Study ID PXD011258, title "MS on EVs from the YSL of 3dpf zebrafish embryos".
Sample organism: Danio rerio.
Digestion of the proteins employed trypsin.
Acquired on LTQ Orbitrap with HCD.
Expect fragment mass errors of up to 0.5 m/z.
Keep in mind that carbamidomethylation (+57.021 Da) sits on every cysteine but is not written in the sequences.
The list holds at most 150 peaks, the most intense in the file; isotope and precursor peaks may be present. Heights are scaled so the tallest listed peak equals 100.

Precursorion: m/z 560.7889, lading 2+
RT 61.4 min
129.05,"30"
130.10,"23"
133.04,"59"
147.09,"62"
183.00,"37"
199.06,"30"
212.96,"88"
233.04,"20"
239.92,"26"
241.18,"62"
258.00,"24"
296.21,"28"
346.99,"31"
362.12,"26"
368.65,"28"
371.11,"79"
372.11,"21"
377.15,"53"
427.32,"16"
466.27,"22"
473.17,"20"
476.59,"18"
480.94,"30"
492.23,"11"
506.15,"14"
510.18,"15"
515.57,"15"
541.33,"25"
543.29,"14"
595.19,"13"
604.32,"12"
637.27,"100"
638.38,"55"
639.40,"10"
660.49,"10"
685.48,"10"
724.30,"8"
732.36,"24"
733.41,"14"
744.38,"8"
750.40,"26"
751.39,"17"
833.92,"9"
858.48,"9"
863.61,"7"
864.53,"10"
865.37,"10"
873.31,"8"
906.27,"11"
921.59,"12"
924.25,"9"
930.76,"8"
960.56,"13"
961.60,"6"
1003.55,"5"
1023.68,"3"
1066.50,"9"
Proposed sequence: CPLLPYTEK (0.99)
PTMs: only the fixed ones
Calculated mass: 1119.5634 Da
Error: -0.2 ppm
Share of listed intensity explained: 47%
Cleavages seen: 6 of 8
Species: Danio rerio
Observed mass: 1119.563 Da
Residues the ladder does not order: P5-Y6, T7-E8
Marked peaks: 129.05 = y1-H2O, 133.04 = a1, 147.09 = y1, 258.00 = b2, 371.11 = b3, 372.11 = b3 13C, 377.15 = y3, 466.27 = b4-H2O, 480.94 = y8++, 637.27 = y5, 638.38 = y5 13C, 732.36 = y6-H2O, 733.41 = y6-H2O 13C, 744.38 = b6, 750.40 = y6, 863.61 = y7, 960.56 = y8, 961.60 = y8 13C